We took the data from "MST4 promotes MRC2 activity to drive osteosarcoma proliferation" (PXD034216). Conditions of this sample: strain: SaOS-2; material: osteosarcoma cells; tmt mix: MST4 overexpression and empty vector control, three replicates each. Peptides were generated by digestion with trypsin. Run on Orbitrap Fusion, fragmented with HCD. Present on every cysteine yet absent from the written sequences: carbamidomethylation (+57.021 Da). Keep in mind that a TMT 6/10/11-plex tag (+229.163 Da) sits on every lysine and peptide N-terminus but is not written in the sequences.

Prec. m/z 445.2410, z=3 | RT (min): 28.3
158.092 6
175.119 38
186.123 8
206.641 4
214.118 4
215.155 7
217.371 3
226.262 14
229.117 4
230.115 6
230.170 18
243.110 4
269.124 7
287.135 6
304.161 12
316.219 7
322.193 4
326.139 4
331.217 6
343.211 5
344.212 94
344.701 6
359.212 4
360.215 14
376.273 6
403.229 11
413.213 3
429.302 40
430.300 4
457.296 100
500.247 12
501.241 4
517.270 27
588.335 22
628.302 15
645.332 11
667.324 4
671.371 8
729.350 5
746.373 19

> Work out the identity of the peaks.
158.092 (y1-NH3), 175.119 (y1), 186.123 (internal-NV-CO), 214.118 (internal-NV), 229.117 (internal-VE), 230.115 (internal-TQ), 230.170 (tag ion), 243.110 (internal-QN), 287.135 (y2-NH3), 304.161 (y2), 316.219 (a1), 344.212 (b1), 403.229 (y3), 429.302 (a2), 457.296 (b2), 500.247 (y4-NH3), 517.270 (y4), 588.335 (b3), 628.302 (y5-NH3), 645.332 (y5), 671.371 (b4-H2O), 729.350 (y6-NH3), 746.373 (y6)

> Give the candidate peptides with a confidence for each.
NIMTQNVER (confidence 0.99)